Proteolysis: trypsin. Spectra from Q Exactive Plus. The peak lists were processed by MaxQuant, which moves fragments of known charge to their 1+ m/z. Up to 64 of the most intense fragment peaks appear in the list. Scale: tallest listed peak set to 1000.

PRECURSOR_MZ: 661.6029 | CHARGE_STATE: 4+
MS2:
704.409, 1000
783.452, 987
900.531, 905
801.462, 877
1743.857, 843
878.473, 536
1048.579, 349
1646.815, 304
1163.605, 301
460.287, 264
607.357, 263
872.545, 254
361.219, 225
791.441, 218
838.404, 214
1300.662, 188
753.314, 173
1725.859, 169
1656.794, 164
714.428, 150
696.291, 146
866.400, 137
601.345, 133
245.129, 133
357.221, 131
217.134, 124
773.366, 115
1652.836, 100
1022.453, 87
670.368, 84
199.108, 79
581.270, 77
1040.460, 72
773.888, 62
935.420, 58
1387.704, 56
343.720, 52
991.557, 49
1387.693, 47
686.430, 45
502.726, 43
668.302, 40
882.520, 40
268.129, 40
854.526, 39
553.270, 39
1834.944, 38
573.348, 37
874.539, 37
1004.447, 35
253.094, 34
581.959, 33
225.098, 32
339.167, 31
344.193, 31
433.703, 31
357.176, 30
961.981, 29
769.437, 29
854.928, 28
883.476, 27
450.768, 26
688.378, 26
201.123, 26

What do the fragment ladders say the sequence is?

Precursor record: m/z 661.6029 | charge 4+ | neutral mass 2642.382 Da.

y series, C-terminal end first, starting from the mass of water plus a proton (19.018):
y(n) 361.219: +342.201 = an unassigned stretch
y(n) 460.287: +99.068 = V
y(n) 607.357: +147.070 = F
y(n) 704.409: +97.052 = P
y(n) 791.441: +87.032 = S
y(n) 878.473: +87.032 = S
y(n) 991.557: +113.084 = L/I
y(n) 1048.579: +57.022 = G
y(n) 1163.605: +115.026 = D
y(n) 1300.662: +137.057 = H
y(n) 1387.693: +87.031 = S
y(n) 1646.815: +259.122 = a gap, perhaps K + M
y(n) 1743.857: +97.042 = P
Spacing between the final y ion and MH+: 899.53 = an unassigned stretch

b ions, from the N-terminus, starting at a proton (1.007):
b2 201.123: +200.116 = a gap, perhaps L/I + S, or T + V
b3 357.221: +156.098 = R
b5 601.345: +244.124 = a gap, perhaps F + P, or L/I + M
b6 714.428: +113.083 = L/I
b7 801.462: +87.034 = S
b8 900.531: +99.069 = V
b(n) 1652.836: +752.305 = an unassigned stretch

These singly charged ions give only part of the sequence: [200.116]R[244.124]LSVP[259.122]SHDGLSSPFV[342.201]. Each L may be isoleucine.

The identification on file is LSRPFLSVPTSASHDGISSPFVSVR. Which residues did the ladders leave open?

LS weighs 200.116, for the gap of 200.116.
PF weighs 244.121, for the gap of 244.124.
TSA weighs 259.117, for the gap of 259.122.
SVR weighs 342.202, for the gap of 342.201.
The peptide's calculated mass is 2642.382 Da.

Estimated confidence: 0.99
Fragment annotation:
199.108  int(PT)
201.123  b2
217.134  int(PF-28)
225.098  int(SH)
245.129  int(PF)
253.094  int(HD)
344.193  y3-17
357.176  int(PTSA)
357.221  b3
361.219  y3
450.768  b8^2
460.287  y4
573.348  a5
581.270  int(PTSASH)
581.959  y17^3
601.345  b5
607.357  y5
686.430  a6
704.409  y6
714.428  b6
783.452  b7-18
791.441  y7
801.462  b7
878.473  y8
882.520  b8-18
900.531  b8
961.981  b19-17^2
991.557  y9
1048.579  y10
1163.605  y11
1300.662  y12
1387.693  y13
1646.815  y16
1652.836  b16
1725.859  y17-18
1743.857  y17
1834.944  b18-18